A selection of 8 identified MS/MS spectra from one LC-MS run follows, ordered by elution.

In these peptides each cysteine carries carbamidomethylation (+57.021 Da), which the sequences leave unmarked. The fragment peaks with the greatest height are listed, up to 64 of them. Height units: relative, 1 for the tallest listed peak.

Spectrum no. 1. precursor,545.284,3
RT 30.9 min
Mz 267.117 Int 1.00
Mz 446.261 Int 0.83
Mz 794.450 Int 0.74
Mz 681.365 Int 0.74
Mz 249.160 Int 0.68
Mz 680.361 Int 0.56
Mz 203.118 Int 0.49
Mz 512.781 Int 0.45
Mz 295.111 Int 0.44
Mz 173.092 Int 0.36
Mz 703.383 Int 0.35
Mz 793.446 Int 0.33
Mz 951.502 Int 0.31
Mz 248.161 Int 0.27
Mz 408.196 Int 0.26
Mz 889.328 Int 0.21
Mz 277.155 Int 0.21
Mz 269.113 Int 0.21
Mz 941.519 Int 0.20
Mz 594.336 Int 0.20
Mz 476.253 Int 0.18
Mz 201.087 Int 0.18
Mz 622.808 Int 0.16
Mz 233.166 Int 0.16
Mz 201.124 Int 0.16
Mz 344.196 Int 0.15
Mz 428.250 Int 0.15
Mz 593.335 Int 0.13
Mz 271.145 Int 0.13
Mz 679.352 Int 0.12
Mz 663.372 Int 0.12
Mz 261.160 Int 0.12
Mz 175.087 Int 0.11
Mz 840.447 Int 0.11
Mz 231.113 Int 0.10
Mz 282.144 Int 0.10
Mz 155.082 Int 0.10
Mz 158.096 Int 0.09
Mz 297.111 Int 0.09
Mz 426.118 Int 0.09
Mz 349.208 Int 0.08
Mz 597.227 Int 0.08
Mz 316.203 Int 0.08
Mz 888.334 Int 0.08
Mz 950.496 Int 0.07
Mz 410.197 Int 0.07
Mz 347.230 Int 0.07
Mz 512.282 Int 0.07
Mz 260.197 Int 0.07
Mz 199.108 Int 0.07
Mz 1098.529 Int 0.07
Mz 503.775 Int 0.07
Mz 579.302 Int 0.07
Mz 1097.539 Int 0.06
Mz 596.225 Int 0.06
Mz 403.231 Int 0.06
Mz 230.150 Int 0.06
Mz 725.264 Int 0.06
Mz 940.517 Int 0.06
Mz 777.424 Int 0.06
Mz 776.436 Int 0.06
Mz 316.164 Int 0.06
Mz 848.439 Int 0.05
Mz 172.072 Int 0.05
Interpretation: LYIFEQHPCVSLK
Certainty: 90%
Other contenders: none
Peak annotations: y2 (260.197) | y3 (347.230) | y6 (703.383) | y7 (840.447) | y9 (1097.539) | y10^2 (622.808) | y11^2 (679.352) | b2 (277.155) | y8-H2O (950.496) | a2 (249.160)
Likely interfering peptide: M[Oxidation]FLSFPTTK/2 at m/z 544.28, with y2 (248.161) | b2 (295.111) | y3 (349.208) | b3 (408.196) | y4 (446.261) | y5 (593.335) | y6 (680.361) | y7 (793.446) | y8 (940.517)

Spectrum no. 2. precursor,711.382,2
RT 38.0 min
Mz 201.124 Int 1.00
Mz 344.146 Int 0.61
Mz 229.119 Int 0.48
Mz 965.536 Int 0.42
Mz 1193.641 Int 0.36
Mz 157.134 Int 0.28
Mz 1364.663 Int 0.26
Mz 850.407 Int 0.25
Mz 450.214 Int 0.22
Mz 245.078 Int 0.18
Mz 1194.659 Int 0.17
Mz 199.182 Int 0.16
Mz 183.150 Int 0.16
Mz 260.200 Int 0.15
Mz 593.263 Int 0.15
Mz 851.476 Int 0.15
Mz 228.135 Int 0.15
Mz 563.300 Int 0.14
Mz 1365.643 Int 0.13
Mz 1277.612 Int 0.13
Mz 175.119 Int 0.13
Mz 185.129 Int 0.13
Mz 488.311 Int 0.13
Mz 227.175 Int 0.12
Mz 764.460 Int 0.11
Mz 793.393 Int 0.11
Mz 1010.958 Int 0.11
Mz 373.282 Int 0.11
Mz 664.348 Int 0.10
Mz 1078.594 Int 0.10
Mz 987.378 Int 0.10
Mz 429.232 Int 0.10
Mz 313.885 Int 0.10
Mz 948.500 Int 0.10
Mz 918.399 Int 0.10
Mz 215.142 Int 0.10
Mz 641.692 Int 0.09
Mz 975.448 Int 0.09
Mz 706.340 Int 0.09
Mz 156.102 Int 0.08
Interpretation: VEDINSLYDILK
Certainty: 99%
Other contenders: none
Peak annotations: y2 (260.200) | y3 (373.282) | y4 (488.311) | y6 (764.460) | y7 (851.476) | y8 (965.536) | y10 (1193.641) | b2 (229.119) | b3 (344.146) | y8-NH3 (948.500) | a2 (201.124) | int IL-CO (199.182) | int IL (227.175) | int IN (228.135) | int ED (245.078)

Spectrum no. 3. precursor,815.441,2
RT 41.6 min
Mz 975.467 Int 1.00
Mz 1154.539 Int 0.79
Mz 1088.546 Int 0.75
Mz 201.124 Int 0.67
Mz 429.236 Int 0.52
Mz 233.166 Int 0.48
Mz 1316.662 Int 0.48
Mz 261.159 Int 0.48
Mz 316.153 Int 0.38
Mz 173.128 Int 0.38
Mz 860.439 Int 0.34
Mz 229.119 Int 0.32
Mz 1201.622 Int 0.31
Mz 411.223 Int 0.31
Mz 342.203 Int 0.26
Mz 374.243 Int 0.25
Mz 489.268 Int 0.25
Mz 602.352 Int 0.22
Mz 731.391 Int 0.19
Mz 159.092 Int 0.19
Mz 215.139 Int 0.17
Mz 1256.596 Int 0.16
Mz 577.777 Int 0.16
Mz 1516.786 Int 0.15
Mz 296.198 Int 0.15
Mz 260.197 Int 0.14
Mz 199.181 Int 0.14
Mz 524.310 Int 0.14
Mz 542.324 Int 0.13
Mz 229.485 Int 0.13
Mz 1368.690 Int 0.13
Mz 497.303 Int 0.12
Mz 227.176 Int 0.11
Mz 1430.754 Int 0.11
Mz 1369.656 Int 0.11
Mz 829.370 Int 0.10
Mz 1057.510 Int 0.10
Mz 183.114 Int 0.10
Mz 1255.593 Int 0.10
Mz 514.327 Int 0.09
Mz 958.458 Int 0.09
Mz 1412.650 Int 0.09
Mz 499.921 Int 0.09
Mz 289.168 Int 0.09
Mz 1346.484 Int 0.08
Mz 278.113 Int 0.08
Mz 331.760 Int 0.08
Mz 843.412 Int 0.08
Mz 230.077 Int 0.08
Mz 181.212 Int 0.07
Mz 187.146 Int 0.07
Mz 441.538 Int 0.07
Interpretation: LSIDLLDEELDNLK
Certainty: 90%
Other contenders: none
Peak annotations: y2 (260.197) | y3 (374.243) | y4 (489.268) | y5 (602.352) | y6 (731.391) | y7 (860.439) | y8 (975.467) | y9 (1088.546) | y11 (1316.662) | y13 (1516.786) | b2 (201.124) | b4 (429.236) | b5 (542.324) | y7-NH3 (843.412) | b2-H2O (183.114) | b3-H2O (296.198) | b4-H2O (411.223) | b5-H2O (524.310) | a2 (173.128) | a5 (514.327) | int LL-CO (199.181) | int LL (227.176) | int ID (229.119) | int DN (230.077) | int SID (316.153) | int IDL (342.203)

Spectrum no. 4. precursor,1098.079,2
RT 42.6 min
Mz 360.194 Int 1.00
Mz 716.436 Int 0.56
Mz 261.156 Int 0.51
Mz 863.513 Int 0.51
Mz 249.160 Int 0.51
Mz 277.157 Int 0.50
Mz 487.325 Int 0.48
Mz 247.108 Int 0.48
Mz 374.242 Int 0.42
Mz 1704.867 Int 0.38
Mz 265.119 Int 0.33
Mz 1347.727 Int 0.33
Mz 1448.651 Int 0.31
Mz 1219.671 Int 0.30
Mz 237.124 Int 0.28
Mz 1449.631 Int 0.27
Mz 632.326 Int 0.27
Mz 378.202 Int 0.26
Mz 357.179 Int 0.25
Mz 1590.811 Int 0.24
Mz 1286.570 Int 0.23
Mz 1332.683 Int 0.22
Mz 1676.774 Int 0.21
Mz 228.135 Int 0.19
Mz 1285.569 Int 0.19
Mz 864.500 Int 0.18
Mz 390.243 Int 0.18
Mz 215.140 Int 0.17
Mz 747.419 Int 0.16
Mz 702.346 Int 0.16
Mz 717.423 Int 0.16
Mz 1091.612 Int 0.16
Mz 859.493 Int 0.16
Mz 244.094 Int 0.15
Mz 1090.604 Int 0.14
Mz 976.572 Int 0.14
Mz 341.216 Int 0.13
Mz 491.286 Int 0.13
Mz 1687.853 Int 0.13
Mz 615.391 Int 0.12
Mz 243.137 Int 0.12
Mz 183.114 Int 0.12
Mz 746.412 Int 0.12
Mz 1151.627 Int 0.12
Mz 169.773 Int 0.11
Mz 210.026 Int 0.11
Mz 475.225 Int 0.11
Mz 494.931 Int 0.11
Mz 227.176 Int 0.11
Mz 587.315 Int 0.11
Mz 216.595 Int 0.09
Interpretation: YTLLNNEQENLFTQLLNK
Certainty: 99%
Other contenders: none
Peak annotations: y2 (261.156) | y3 (374.242) | y4 (487.325) | y5 (615.391) | y6 (716.436) | y7 (863.513) | y8 (976.572) | y10 (1219.671) | y11 (1347.727) | y13 (1590.811) | y14 (1704.867) | b2 (265.119) | b3 (378.202) | b4 (491.286) | y14-NH3 (1687.853) | b2-H2O (247.108) | b3-H2O (360.194) | b5-H2O (587.315) | b6-NH3 (702.346) | a2 (237.124) | int TL (215.140) | int LL (227.176) | int LN (228.135) | int NE (244.094) | int ENL (357.179)

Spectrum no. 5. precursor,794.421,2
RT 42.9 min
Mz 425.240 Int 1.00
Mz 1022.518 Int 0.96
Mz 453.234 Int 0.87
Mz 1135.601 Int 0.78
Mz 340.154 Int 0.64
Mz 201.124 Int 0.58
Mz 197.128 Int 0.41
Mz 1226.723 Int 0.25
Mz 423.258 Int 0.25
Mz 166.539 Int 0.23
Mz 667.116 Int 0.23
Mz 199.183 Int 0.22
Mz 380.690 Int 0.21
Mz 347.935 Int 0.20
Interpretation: [Gln->pyro-Glu]-QIDILNIQEDYIK
Certainty: 90%
Other contenders: none
Peak annotations: y3 (423.258) | y8 (1022.518) | y9 (1135.601) | b3 (340.154) | b4 (453.234) | a2 (197.128) | a4 (425.240)

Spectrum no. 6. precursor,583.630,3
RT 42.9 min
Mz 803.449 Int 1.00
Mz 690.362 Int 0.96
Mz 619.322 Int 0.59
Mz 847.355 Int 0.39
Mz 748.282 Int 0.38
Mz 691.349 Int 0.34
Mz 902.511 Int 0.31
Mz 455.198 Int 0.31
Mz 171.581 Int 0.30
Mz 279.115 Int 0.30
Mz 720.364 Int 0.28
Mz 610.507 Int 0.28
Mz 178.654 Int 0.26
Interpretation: CGDGTTGVVVLAAEMLR
Certainty: 90%
Other contenders: none
Peak annotations: y5 (619.322) | y6 (690.362) | y7 (803.449) | y8 (902.511) | b8 (748.282) | b9 (847.355)

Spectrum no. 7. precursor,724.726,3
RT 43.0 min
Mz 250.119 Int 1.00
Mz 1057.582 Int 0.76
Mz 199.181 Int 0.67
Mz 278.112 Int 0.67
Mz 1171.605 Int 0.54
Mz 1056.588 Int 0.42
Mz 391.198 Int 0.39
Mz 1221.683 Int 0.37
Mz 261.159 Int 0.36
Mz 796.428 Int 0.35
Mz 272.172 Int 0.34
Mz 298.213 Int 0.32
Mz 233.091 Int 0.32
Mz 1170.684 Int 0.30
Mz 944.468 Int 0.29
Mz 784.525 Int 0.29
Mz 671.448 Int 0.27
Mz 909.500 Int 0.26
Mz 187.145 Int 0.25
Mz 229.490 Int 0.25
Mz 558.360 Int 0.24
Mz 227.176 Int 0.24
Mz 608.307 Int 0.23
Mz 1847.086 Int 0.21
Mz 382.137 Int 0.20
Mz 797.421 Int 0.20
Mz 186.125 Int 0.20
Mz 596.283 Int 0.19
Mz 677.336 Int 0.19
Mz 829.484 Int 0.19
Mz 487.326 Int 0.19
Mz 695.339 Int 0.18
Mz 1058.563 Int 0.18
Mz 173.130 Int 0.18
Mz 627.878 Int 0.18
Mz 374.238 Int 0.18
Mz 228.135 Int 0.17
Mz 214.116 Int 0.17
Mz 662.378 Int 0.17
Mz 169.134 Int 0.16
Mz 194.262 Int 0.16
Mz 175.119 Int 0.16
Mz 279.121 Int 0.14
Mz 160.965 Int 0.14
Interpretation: DEHILSISENSYLLALLNK
Certainty: 99%
Other contenders: none
Peak annotations: y2 (261.159) | y3 (374.238) | y4 (487.326) | y5 (558.360) | y6 (671.448) | y7 (784.525) | b3 (382.137) | b5 (608.307) | b6 (695.339)

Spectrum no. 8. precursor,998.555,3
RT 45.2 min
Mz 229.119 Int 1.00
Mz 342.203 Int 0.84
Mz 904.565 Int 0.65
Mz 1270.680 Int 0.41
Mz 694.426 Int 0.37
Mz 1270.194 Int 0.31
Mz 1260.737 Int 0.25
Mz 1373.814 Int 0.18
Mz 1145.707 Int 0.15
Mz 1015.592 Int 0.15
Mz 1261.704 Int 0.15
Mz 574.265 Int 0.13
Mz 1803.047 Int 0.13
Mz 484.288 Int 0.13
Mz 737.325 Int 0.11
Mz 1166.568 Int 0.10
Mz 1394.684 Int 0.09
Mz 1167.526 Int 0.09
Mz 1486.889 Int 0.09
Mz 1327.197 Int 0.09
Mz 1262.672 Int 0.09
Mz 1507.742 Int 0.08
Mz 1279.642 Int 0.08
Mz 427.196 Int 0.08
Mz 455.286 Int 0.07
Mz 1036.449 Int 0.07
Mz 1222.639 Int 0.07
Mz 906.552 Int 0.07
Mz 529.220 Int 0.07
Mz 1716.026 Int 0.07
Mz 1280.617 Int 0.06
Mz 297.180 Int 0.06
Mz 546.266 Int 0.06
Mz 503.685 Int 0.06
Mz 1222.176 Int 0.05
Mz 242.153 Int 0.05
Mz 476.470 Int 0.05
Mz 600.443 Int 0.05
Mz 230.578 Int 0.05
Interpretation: DLILPSQNFYSTQLLDLQPLPIHSIK
Certainty: 90%
Other contenders: none
Peak annotations: y4 (484.288) | y6 (694.426) | y8 (904.565) | y10 (1145.707) | y11 (1260.737) | y12 (1373.814) | y13 (1486.889) | y15 (1716.026) | y16 (1803.047) | y22^2 (1270.194) | b2 (229.119) | b3 (342.203) | b4 (455.286) | b13 (1507.742) | y9-NH3 (1015.592) | int PSQN (427.196) | int PSQNF (574.265) | int PSQNFY (737.325)

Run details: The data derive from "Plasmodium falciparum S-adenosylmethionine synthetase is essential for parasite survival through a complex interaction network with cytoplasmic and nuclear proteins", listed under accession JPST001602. The sample: organism: Plasmodium falciparum; strain: NF54; extract: streptavidin pull-down of biotinylated proteins; method: nanoLC-MS/MS Orbitrap Exploris 480 DDA positive mode. enzyme=trypsin. Acquired with HCD fragmentation.